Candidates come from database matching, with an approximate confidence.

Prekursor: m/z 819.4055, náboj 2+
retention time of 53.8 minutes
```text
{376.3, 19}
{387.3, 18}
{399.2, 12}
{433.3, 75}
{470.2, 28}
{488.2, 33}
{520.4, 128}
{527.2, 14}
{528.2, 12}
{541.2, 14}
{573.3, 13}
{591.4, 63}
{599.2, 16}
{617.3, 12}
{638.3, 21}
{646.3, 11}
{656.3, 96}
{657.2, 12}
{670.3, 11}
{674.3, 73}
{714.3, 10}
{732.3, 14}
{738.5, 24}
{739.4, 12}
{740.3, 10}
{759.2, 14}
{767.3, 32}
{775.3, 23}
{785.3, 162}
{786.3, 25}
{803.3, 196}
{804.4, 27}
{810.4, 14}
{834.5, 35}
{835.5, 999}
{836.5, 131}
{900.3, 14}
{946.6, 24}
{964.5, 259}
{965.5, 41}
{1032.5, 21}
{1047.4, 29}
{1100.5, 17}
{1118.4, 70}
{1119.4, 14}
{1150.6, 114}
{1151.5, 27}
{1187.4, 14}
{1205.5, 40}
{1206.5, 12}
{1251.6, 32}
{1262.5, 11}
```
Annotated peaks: 376.3 is y1, 433.3 is y2, 520.4 is y3, 591.4 is y4, 738.5 is y5, 835.5 is y6, 964.5 is y7, 1150.6 is y8, 1251.6 is y9, 488.2 is b5, 674.3 is b6, 803.3 is b7, 900.3 is b8, 1047.4 is b9, 1118.4 is b10, 1205.5 is b11, 1262.5 is b12, 946.6 is y7-H2O, 470.2 is b5-H2O, 656.3 is b6-H2O, 785.3 is b7-H2O, 657.2 is b6-H2O isotope, 739.4 is y5 isotope, 786.3 is b7-H2O isotope, 804.4 is b7 isotope, 836.5 is y6 isotope, 965.5 is y7 isotope, 1119.4 is b10 isotope, 1151.5 is y8 isotope, 1206.5 is b11 isotope
Shortlist:
1. AADETWEPFASGK[+229.1629]: very strong
PTMs: a TMT 6/10/11-plex tag on K13
Calculated monoisotopic mass: 1636.7936 Da
Matched intensity: 89%
Protein match: Transthyretin (TTR, O46375)
Taxon: Bos taurus
Residues the ladder does not order: A1-E4

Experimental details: The sample comes from Homo sapiens. Biotin labelling of BioID2-DPR expressing HEK293T cells, streptavidin bead pull-down, on-bead trypsin digestion, C18 desalting, TMT labelling; 50 cm EASY-spray column, Orbitrap Fusion Lumos, MultiNotch MS3. Experimental condition: strain: HEK293T; material: cells; extract: streptavidin pull-down of biotinylated proteins; mixed conditions: BioID2 alone, BioID2-polyGP, -polyGA, -polyPA, -polyGR, -polyPR, pools. Proteins were subjected to digestion with trypsin. Acquired on Orbitrap Fusion Lumos with CID. MS2 resolution: low (0.5 m/z tolerance).